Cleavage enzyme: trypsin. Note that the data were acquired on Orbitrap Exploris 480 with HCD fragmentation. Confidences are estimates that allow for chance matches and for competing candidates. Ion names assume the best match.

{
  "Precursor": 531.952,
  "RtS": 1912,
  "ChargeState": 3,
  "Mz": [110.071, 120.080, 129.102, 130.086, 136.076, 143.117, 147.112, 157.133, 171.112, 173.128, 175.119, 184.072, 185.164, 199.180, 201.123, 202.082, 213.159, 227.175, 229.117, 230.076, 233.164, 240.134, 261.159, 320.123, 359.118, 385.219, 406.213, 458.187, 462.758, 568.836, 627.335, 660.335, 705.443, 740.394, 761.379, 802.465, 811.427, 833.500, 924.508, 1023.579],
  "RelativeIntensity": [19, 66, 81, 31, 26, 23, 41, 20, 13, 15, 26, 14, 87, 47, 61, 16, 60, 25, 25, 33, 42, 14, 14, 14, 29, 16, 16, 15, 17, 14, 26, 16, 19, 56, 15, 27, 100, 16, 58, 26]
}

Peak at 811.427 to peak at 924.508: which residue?
The residue mass of leucine or isoleucine (L/I) is 113.084, which matches the gap of 113.081.

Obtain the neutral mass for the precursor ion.
Subtract 1.00728 from the m/z and multiply the result by 3: 1592.834 Da.

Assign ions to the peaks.
ion	m/z
y1	147.112
y7	740.394
y8	811.427
y8 2+	406.213
y9	924.508
y9 2+	462.758
y10	1023.579
y11 2+	568.836
b2	230.076
b3	359.118
b4	458.187
y1-H2O	129.102
y1-NH3	130.086
a2	202.082
Y immonium	136.076

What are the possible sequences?
NDEVIVIAGSYKGTK (99%)

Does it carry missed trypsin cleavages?
Missed after K12; count 1.